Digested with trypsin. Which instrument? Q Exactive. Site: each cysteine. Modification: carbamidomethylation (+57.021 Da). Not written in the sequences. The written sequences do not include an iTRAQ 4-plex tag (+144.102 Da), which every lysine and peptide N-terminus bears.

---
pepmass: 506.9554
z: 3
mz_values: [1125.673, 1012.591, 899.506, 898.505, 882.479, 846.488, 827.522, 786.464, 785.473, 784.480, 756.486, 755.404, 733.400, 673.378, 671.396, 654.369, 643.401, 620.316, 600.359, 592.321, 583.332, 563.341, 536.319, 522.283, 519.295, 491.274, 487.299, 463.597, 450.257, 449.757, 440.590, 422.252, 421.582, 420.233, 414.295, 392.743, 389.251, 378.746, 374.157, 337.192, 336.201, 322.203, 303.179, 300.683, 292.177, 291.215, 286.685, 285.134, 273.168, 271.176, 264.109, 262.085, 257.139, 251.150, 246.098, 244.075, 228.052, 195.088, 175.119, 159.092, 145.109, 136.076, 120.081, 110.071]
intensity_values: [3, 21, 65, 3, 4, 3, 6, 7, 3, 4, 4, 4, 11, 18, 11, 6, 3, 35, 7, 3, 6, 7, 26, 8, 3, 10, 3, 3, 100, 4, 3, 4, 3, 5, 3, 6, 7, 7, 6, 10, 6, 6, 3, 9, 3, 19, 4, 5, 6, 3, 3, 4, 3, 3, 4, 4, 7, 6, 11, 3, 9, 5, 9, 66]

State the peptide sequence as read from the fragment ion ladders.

With m/z 506.9554 and charge 3+, the precursor has a neutral mass of 1517.844 Da.

y ladder, read from the C-terminal end, beginning with water plus a proton (19.018):
y1 175.119: +156.101 = R
y3 389.251: +214.132 = a mass that would fit L/I + T
y4 536.319: +147.068 = F
y5 673.378: +137.059 = H
y6 786.464: +113.086 = L/I
MH+ - last y ion: 732.39 = an unresolved gap

b ladder as read from the N-terminus, with a proton (1.007) as the base:
b1 273.168: +272.161 = Q with the terminal +144.10
b2 420.233: +147.065 = F
b3 491.274: +71.041 = A
b4 620.316: +129.042 = E
b5 733.400: +113.084 = L/I
b6 846.488: +113.088 = L/I

What the steps support is QFAELLHF[214.132 Da]R; they leave the rest open. Read L as L or I.

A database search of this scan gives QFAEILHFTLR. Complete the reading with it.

Gap 214.132 -> TL (214.132)
Calculated mass 1517.848 Da; observed 1517.844 Da.

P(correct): 0.99
Peak identities: y1 at 175.119, y3 at 389.251, y4 at 536.319, y5 at 673.378, y5^2 at 337.192, y6 at 786.464, b1 at 273.168, b2 at 420.233, b3 at 491.274, b4 at 620.316, b5 at 733.400, b6 at 846.488, y2-NH3 at 271.176, y4-NH3 at 519.295, a4 at 592.321, immonium H at 110.071, immonium F at 120.081, intact tag at 145.109